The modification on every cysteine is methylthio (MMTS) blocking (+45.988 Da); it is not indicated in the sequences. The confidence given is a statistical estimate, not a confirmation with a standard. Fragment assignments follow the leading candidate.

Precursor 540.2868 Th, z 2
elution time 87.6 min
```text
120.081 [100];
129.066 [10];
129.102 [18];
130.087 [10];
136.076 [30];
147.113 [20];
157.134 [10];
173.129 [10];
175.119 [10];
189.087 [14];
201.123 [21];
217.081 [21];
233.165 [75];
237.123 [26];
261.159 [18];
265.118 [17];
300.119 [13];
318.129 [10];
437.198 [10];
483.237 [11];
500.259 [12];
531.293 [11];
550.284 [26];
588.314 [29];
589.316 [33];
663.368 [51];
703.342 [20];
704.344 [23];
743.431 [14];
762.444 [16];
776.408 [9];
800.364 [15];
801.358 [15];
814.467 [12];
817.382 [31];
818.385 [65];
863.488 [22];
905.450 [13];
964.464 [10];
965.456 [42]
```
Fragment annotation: 175.119 y1 +R, 437.198 y3 +LC, 550.284 y4 +I, 663.368 y5 +I, 762.444 y6 +V, 863.488 y7 +T, 217.081 b2 +TD, 318.129 b3 +T, 905.450 b8, 300.119 b3-H2O, 189.087 a2
Candidates:
1. TDTVIILCR | very strong, 99%
PTMs: only the fixed ones
Formula: C45H82N12O14S2
Precursor mass error: +7.0 ppm
Share of listed intensity explained: 22%
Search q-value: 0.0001
Neutral mass: 1078.559 Da

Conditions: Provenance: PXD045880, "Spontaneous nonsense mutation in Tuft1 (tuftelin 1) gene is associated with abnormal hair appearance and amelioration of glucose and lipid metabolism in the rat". In terms of species, the sample is from Rattus norvegicus. Recorded for this sample: strain: BXH6 recombinant inbred; material: liver; genotype: Tuft1 nonsense mutant. The protein sample was treated with trypsin for digestion. MS2 spectra: HCD, acquired on Orbitrap Exploris 480.